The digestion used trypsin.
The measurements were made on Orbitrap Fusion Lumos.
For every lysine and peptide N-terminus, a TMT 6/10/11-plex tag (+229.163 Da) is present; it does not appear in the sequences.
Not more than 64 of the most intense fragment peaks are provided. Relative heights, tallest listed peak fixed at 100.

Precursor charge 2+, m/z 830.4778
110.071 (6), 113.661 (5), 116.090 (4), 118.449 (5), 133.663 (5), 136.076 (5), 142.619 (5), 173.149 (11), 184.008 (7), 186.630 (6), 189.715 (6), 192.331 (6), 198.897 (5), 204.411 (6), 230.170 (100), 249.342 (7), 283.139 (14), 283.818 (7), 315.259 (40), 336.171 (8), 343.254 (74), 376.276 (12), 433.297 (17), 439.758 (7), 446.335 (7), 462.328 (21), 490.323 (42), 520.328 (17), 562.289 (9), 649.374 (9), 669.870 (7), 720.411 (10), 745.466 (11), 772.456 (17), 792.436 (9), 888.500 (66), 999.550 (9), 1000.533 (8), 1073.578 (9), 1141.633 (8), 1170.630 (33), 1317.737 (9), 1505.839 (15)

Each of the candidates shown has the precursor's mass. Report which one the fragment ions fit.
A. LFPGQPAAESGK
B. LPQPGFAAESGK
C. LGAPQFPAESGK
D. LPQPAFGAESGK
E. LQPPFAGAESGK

Candidate A, LFPGQPAAESGK.

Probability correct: 0.99
Peak labels: 230.170 -> whole tag | 343.254 -> b1 | 888.500 -> y7 | 490.323 -> b2 | 315.259 -> a1 | 1170.630 -> y10 | 462.328 -> a2 | 772.456 -> b5 | 520.328 -> y3 | 433.297 -> y2 | 283.139 -> internal PGQ | 376.276 -> y1 | 720.411 -> y5 | 1073.578 -> y9 | 649.374 -> y4